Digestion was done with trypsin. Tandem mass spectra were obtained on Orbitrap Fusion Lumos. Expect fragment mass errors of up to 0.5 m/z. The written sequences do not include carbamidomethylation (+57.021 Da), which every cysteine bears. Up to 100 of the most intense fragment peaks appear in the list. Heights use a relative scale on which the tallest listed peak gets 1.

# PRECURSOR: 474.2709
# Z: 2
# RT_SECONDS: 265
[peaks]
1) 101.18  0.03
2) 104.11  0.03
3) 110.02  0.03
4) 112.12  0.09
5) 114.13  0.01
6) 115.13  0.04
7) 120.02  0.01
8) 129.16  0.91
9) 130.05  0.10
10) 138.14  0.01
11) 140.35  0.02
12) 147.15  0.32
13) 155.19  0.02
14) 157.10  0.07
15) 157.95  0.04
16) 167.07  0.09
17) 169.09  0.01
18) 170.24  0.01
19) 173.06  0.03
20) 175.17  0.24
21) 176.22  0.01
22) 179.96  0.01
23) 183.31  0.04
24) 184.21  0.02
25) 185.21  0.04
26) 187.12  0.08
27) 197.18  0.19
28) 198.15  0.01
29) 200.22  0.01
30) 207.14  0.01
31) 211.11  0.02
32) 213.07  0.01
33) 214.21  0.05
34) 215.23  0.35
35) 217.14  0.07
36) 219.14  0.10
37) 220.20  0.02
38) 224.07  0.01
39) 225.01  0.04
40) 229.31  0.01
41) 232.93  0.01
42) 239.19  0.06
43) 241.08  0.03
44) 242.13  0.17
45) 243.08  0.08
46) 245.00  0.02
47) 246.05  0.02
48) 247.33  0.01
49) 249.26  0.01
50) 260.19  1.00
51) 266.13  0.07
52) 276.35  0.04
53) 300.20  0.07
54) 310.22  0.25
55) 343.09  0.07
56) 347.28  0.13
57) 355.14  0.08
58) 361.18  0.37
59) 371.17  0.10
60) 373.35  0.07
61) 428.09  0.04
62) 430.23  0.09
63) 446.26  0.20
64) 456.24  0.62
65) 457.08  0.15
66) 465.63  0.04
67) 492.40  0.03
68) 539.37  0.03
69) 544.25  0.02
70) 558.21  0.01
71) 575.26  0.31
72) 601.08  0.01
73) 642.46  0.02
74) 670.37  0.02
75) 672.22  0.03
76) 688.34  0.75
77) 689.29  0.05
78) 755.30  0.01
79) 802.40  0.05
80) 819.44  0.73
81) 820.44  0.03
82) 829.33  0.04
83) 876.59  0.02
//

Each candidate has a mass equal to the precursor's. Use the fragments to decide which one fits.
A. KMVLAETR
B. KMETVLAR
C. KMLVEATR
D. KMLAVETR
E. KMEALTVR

Option C.

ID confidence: almost certain
Explained peaks: 260.19: b2, 688.34: y6, 819.44: y7, 575.26: y5, 175.17: y1, 242.13: b2-H2O, 347.28: y3, 157.10: y1-H2O, 373.35: b3, 689.29: y6 M+1, 802.40: y7-NH3, 820.44: y7 M+1, 104.11: Imm-M, 101.18: a1, 670.37: y6-H2O